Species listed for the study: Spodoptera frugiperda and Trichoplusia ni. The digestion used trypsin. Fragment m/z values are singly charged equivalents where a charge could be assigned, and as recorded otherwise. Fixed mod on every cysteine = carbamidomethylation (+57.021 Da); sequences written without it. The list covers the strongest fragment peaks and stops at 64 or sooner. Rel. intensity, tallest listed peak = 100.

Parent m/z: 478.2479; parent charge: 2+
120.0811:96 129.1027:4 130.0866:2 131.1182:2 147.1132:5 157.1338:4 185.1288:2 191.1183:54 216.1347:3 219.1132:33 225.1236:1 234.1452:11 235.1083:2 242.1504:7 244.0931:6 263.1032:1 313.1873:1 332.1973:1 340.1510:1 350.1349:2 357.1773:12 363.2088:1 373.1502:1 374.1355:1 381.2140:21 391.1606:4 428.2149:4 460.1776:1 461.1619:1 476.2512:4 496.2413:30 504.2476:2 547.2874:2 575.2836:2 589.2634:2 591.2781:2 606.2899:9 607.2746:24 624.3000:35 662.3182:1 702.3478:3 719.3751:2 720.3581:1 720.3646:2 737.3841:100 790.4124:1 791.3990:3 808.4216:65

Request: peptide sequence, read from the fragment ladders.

The precursor's neutral mass is 954.481 Da, given m/z 478.2479 and charge 2+.

With water plus a proton (19.018) as the starting point, the y ladder from the C-terminus reads:
y1 147.1132: +128.0954 = K
y2 234.1452: +87.0320 = S
y3 381.2140: +147.0688 = F
y4 496.2413: +115.0273 = D
y5 624.3000: +128.0587 = Q
y6 737.3841: +113.0841 = L/I
y7 808.4216: +71.0375 = A
Taking the last y ion from MH+ leaves 147.07 = F

b ladder (N-terminus first), start = proton (1.007):
b2 219.1132: +218.1059 = possibly A + F (order not shown)
b3 332.1973: +113.0841 = L/I
b5 575.2836: +243.0863 = possibly D + Q, or E + N, or G + W (order not shown)
Last b ion to MH+ minus water: 362.19 = unidentified residues

The matched peptide is FALQDFSK, calculated mass 954.481 Da. These steps cannot tell L from I.

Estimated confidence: 0.99
Fragment ions:
ion	m/z
F immonium	120.0811
y1-H2O	129.1027
y1-NH3	130.0866
y1	147.1132
int. AL-CO	157.1338
int. AL	185.1288
a2	191.1183
y2-H2O	216.1347
b2	219.1132
y2	234.1452
int. FS	235.1083
int. LQ	242.1504
int. QD	244.0931
int. DF	263.1032
int. ALQ	313.1873
b3	332.1973
int. DFS	350.1349
int. LQD	357.1773
y3	381.2140
int. QDF	391.1606
int. ALQD	428.2149
y4	496.2413
int. LQDF	504.2476
a5	547.2874
b5	575.2836
y5-H2O	606.2899
y5-NH3	607.2746
y5	624.3000
y6-H2O	719.3751
y6-NH3	720.3581
y6	737.3841
y7-H2O	790.4124
y7-NH3	791.3990
y7	808.4216